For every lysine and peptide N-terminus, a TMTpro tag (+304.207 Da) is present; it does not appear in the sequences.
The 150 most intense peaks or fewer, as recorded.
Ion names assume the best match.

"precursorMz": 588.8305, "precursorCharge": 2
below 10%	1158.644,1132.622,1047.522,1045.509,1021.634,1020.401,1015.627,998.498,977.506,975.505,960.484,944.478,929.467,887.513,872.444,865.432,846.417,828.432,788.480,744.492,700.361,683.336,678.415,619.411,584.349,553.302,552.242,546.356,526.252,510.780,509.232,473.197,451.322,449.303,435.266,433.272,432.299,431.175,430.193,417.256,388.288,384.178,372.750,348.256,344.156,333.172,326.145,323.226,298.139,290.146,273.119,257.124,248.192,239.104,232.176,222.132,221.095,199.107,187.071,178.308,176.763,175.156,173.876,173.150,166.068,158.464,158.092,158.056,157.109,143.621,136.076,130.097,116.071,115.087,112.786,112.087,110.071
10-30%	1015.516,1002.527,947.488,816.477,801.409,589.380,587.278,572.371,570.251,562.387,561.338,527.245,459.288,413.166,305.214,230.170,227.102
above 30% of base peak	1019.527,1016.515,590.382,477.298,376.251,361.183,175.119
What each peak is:
mz,ion
175.12,y1
361.18,y3
376.25,b1
477.30,b2
570.25,y5-NH3
816.48,b5
459.29,b2-H2O
413.17,int(PEAD)
801.41,y7
305.21,tag ion
572.37,b3-H2O
227.10,int(PE)
562.39,a3
348.26,a1
298.14,int(PEA)
700.36,y6
273.12,y2-NH3
158.09,y1-NH3
344.16,y3-NH3
788.48,a5
112.09,imm. R-NH3
887.51,b6
683.34,y6-NH3
199.11,int(PE-CO)
290.15,y2
449.30,a2
187.07,int(AD)
157.11,y1-H2O
473.20,y4-NH3
Candidates:
* ATLPEADR - strong
Modified residues: only the fixed ones | Elemental formula: C44[13C]7H86N12[15N]2O17 | Calculated mass: 1175.6471 Da | Precursor error: -0.5 ppm | Explained intensity: 44% | Backbone bonds with an ion: 5 of 7 | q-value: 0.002 | Source protein: Alpha-actinin-3 (Actn3, O88990) | Location: 569-576 | Residues the ladder does not order: L3-E5

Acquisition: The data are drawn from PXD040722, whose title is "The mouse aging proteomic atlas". The sample comes from Mus musculus. Sample conditions: strain: C57BL/6J; genotype: wild type; mixed in run: ages 6, 15, 24 and 30 months. The protein sample was treated with trypsin for digestion. Spectra from Orbitrap Fusion Lumos.